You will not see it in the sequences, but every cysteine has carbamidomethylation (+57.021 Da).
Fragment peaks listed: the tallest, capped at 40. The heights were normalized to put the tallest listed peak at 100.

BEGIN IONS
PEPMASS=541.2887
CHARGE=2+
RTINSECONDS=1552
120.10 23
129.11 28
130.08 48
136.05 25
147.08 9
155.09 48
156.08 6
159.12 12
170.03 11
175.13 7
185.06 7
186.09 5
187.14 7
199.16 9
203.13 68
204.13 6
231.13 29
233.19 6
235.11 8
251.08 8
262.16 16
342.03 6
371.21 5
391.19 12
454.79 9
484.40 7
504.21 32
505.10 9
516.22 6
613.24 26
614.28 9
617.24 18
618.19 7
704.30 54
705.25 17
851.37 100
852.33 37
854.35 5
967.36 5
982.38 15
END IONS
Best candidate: VMFSILESR (0.99)
Monoisotopic mass: 1080.5638 Da
Precursor error: -0.8 ppm
Backbone bonds with an ion: 8 of 8
Species: Drosophila melanogaster
Residues the ladder does not order: none
Ions assigned:
ion	m/z
immonium F	120.10
y1	175.13
a2	203.13
b2	231.13
y2	262.16
y3	391.19
y4	504.21
y4 isotope	505.10
y5	617.24
y5 isotope	618.19
y6	704.30
y6 isotope	705.25
y7	851.37
y7 isotope	852.33
y8	982.38

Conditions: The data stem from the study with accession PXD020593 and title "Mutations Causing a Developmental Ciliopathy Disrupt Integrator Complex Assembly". Species in the dataset: Drosophila melanogaster and Homo sapiens. Nuclear extracts, anti-FLAG agarose immunoprecipitation, S-Trap digestion with trypsin; nanoLC-MS/MS on C18 PepMap column, Orbitrap Fusion, positive mode top-speed DDA with ion-trap CID MS/MS, label free. Digestion protease: trypsin. Spectra were acquired on Orbitrap Fusion. Expect fragment mass errors of up to 0.5 m/z.